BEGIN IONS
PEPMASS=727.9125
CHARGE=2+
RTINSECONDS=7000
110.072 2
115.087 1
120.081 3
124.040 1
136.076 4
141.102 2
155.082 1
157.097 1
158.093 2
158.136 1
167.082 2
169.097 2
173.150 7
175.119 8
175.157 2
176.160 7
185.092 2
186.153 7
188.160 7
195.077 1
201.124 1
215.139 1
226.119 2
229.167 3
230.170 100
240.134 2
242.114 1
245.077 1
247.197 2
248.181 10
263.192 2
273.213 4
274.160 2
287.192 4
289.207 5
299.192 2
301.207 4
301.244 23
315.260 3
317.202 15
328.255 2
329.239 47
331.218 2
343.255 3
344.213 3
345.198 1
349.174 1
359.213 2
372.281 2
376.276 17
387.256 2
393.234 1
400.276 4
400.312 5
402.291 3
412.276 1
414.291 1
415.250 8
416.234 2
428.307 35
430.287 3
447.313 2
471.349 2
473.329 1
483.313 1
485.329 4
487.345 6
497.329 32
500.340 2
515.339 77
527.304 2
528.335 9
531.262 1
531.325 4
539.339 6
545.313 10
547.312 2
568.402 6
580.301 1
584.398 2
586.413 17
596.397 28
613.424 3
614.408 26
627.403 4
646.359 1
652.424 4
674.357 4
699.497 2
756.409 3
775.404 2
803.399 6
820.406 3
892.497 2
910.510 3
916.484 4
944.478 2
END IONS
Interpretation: [TMT6plex]-SIDEELYK[TMT6plex] - 0.90
Molecular formula: C60[13C]8H109N11[15N]2O21 | Calculated mass: 1453.8070 Da | Error: +2.4 ppm | Intensity explained: 28% | Neutral mass: 1453.810 Da | Order not shown by the fragments: none
Peak assignments:
y1 376.276
y2 539.339
y3 652.424
y5 910.510
b1 317.202
b2 430.287
b3 545.313
b4 674.357
b5 803.399
b6 916.484
y5-H2O 892.497
b2-H2O 412.276
b3-H2O 527.304
a1 289.207
a2 402.291
a4 646.359
a5 775.404
Imm-Y 136.076
whole tag 230.170

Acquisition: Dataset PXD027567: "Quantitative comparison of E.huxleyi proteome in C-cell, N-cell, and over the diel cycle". The sample under study is from Emiliania huxleyi. The digesting enzyme was trypsin. MS/MS on Q Exactive HF, fragmentation by HCD.